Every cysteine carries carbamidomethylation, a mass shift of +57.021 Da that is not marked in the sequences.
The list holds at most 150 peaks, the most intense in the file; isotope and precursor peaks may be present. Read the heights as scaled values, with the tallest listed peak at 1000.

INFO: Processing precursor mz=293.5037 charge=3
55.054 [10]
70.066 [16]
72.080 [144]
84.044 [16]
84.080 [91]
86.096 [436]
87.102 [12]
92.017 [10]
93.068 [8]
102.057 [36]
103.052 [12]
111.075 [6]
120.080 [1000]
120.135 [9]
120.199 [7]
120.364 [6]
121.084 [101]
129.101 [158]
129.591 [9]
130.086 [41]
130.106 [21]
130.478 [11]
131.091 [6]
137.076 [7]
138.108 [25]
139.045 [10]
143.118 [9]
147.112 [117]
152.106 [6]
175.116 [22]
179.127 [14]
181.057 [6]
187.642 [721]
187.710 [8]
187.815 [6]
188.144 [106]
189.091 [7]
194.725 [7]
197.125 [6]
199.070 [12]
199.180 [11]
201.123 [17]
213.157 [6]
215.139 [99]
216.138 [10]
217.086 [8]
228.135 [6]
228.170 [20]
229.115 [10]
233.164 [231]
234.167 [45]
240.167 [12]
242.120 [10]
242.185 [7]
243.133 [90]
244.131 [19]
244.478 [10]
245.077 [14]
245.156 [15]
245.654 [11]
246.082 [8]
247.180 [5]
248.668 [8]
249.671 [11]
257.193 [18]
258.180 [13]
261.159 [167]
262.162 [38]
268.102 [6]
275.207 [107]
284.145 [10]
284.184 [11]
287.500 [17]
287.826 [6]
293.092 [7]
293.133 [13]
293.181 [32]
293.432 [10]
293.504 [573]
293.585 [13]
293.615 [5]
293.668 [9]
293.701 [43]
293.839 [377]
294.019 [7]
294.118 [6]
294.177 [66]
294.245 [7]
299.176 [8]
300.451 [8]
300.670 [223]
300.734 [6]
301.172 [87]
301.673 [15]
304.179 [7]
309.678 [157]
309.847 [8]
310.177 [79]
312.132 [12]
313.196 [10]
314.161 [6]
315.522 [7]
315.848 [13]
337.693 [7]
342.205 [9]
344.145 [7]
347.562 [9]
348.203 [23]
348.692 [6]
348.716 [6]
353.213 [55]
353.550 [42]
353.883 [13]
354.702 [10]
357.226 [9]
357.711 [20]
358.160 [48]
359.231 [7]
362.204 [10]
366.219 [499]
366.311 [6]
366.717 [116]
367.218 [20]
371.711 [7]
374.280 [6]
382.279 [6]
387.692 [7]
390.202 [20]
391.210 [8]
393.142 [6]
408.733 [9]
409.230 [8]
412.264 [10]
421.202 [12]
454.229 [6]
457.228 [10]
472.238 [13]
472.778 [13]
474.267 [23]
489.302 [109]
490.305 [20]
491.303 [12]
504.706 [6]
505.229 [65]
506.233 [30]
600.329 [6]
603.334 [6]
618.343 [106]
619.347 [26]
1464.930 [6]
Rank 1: FLEDVKK 99%
Theoretical neutral mass: 877.4909 Da
Precursor error: -1.9 ppm
Share of listed intensity explained: 79%
Cleavages seen: 6 of 6
Protein: Alpha-1-antitrypsin (SERPINA1, P01009)
Residues: 154-160
Organism: Homo sapiens
Order taken from the database: none
Interpreted peaks:
imm V: 72.080
imm E-H2O: 84.044
imm K-NH3: 84.080
imm L/I: 86.096
imm F: 120.080
y1-H2O: 129.101
y1-NH3: 130.086
y1-H2O iso1: 130.106
y1-NH3 iso1: 131.091
y2^2: 138.108
y1: 147.112
y3-NH3^2: 179.127
y3^2: 187.642
y3^2 iso1: 188.144
internal-LE-CO: 215.139
internal-VK: 228.170
a2: 233.164
a2 iso1: 234.167
internal-LE: 243.133
internal-ED: 245.077
y4^2: 245.156
y2-NH3: 258.180
b2: 261.159
b2 iso1: 262.162
y2: 275.207
precursor-H2O^3: 287.500
precursor-NH3^3: 287.826
precursor^3: 293.504
y5-H2O^2: 300.670
y5-H2O^2 iso1: 301.172
y5-H2O^2 iso2: 301.673
y5^2: 309.678
y5^2 iso1: 310.177
internal-EDV: 344.145
internal-LED: 358.160
a3: 362.204
y6^2: 366.219
y6^2 iso1: 366.717
y6^2 iso2: 367.218
y3: 374.280
b3: 390.202
internal-LEDV: 457.228
internal-EDVK: 472.238
y4: 489.302
y4 iso1: 490.305
b4: 505.229
b4 iso1: 506.233
y5-H2O: 600.329
y5: 618.343
y5 iso1: 619.347

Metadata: Sample organism: Homo sapiens. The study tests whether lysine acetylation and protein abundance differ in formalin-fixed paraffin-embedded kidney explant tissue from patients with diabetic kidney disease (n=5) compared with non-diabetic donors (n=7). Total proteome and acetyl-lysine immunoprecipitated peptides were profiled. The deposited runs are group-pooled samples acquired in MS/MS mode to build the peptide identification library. Sample conditions: material: kidney explant tissue (formalin-fixed paraffin-embedded); clinical group: non-diabetic control. Digestion of the proteins employed trypsin. Instrument: 6550 iFunnel Q-TOF LC/MS, CID.